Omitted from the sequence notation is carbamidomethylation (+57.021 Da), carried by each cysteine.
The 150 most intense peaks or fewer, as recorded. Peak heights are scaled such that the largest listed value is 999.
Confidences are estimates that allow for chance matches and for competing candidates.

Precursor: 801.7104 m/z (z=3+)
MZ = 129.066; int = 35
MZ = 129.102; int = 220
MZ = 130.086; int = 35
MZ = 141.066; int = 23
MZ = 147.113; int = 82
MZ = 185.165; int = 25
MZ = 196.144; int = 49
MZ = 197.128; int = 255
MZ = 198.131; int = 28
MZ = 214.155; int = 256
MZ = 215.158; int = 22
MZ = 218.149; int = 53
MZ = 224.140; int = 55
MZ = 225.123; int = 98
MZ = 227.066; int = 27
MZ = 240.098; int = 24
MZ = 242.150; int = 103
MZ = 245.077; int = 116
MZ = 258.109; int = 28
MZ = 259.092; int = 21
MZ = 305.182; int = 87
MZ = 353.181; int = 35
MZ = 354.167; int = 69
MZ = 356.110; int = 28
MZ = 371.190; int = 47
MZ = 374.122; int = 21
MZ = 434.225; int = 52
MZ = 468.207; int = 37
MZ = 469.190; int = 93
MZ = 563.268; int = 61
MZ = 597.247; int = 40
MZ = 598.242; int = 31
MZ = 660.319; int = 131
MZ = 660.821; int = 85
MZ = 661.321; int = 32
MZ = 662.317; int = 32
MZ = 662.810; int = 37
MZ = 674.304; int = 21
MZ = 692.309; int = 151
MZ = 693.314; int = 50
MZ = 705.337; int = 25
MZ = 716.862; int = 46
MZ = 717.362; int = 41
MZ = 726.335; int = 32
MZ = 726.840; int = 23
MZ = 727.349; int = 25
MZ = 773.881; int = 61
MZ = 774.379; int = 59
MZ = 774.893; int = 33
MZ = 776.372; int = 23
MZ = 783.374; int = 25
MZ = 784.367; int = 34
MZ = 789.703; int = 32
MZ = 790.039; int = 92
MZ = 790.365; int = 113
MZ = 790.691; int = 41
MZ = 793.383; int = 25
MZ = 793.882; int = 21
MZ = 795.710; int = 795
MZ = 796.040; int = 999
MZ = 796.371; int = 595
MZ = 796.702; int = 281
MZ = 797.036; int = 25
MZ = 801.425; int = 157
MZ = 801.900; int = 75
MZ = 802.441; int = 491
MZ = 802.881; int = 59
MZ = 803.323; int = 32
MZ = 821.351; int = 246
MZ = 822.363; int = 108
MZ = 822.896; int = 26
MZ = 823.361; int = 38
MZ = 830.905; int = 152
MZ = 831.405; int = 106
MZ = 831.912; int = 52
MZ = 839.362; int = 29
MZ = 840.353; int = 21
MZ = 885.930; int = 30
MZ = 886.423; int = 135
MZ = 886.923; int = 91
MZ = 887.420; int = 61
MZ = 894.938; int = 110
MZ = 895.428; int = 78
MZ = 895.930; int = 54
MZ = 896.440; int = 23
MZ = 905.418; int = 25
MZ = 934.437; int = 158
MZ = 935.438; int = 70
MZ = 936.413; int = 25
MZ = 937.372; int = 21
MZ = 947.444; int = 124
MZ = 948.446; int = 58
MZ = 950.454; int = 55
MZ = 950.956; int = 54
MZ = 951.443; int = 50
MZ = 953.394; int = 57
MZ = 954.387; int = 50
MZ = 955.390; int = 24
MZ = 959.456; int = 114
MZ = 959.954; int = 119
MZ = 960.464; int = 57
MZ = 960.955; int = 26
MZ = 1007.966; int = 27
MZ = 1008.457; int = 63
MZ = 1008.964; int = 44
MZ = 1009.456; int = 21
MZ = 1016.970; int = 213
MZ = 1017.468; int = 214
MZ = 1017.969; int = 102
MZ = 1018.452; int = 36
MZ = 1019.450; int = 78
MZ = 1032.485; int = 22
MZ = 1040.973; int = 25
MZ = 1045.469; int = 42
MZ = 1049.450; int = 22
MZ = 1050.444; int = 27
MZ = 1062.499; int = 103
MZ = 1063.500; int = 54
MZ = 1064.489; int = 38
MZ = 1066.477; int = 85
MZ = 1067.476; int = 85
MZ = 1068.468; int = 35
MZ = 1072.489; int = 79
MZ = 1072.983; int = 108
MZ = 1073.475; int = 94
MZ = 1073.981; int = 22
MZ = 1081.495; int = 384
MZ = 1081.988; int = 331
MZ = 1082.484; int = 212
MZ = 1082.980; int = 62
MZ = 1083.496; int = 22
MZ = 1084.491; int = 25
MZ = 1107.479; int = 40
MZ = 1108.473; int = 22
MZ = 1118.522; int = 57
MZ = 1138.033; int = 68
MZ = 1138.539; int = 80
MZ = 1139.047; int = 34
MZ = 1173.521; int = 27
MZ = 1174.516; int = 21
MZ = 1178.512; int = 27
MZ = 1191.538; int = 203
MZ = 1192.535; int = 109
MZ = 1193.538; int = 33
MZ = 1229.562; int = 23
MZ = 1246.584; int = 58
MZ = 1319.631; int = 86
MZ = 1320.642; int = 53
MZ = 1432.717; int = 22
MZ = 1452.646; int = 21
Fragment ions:
| m/z | ion |
|---|---|
| 129.10 | y1-H2O |
| 130.09 | y1-NH3 |
| 147.11 | y1 |
| 214.16 | a2 |
| 215.16 | a2 13C |
| 218.15 | y2 |
| 224.14 | b2-H2O |
| 225.12 | b2-NH3 |
| 227.07 | internal ED-H2O |
| 240.10 | internal EQ-H2O |
| 242.15 | b2 |
| 245.08 | internal ED |
| 258.11 | internal EQ |
| 259.09 | internal EE |
| 305.18 | y3 |
| 353.18 | b3-H2O |
| 354.17 | b3-NH3 |
| 356.11 | internal EDE-H2O |
| 371.19 | b3 |
| 374.12 | internal EDE |
| 434.23 | y4 |
| 468.21 | b4-H2O |
| 469.19 | b4-NH3 |
| 563.27 | y5 |
| 597.25 | b5-H2O |
| 598.24 | b5-NH3 |
| 660.32 | y11^2 |
| 660.82 | y11^2 13C |
| 661.32 | y11^2 13C2 |
| 662.32 | b11-H2O^2 |
| 662.81 | b11-NH3^2 |
| 674.30 | y6-H2O |
| 692.31 | y6 |
| 693.31 | y6 13C |
| 716.86 | y12^2 |
| 717.36 | y12^2 13C |
| 726.34 | b12-H2O^2 |
| 726.84 | b12-H2O^2 13C |
| 773.88 | y13^2 |
| 774.38 | y13^2 13C |
| 783.37 | b13-NH3^2 |
| 795.71 | prec-H2O^3 |
| 796.04 | prec-H2O^3 13C |
| 796.37 | prec-H2O^3 13C2 |
| 796.70 | prec-H2O^3 13C3 |
| 821.35 | y7 |
| 830.91 | y14^2 |
| 831.41 | y14^2 13C |
| 831.91 | y14^2 13C2 |
| 885.93 | y15-H2O^2 |
| 886.42 | y15-NH3^2 |
| 886.92 | y15-NH3^2 13C |
| 887.42 | y15-NH3^2 13C2 |
| 894.94 | y15^2 |
| 934.44 | y8 |
| 935.44 | y8 13C |
| 950.45 | y16-H2O^2 |
| 950.96 | y16-H2O^2 13C |
| 953.39 | b8-H2O |
| 959.46 | y16^2 |
| 959.95 | y16^2 13C |
| 960.46 | y16^2 13C2 |
| 1007.97 | y17-H2O^2 |
| 1008.46 | y17-NH3^2 |
| 1008.96 | y17-NH3^2 13C |
| 1016.97 | y17^2 |
| 1017.47 | y17^2 13C |
| 1017.97 | y17^2 13C2 |
| 1040.97 | b17-H2O^2 |
| 1045.47 | y9-NH3 |
| 1062.50 | y9 |
| 1063.50 | y9 13C |
| 1066.48 | b9-H2O |
| 1067.48 | b9-H2O 13C |
| 1072.49 | y18-H2O^2 |
| 1072.98 | y18-H2O^2 13C |
| 1081.50 | y18^2 |
| 1081.99 | y18^2 13C |
| 1082.48 | y18^2 13C2 |
| 1082.98 | y18^2 13C3 |
| 1084.49 | b9 |
| 1138.03 | y19^2 |
| 1138.54 | y19^2 13C |
| 1139.05 | y19^2 13C2 |
| 1173.52 | y10-H2O |
| 1174.52 | y10-H2O 13C |
| 1191.54 | y10 |
| 1192.54 | y10 13C |
| 1193.54 | y10 13C2 |
| 1319.63 | y11 |
| 1320.64 | y11 13C |
| 1432.72 | y12 |
Top candidate: QLEDEQNNLKEQLEEEESAK 0.99
Elemental formula: C98H159N27O43 | Monoisotopic mass: 2402.1085 Da | Error: +0.4 ppm | Matched intensity: 76% | Backbone bonds with an ion: 19 of 19 | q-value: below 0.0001 | Order not shown by the fragments: none

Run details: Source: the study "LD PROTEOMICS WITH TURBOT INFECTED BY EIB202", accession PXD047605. Source organism: Scophthalmus maximus. Conditions of this sample: material: liver lipid droplets; time: 48 hours post-injection; treatment: PBS injection (control). The proteins underwent trypsin digestion. Setup: Q Exactive HF, HCD.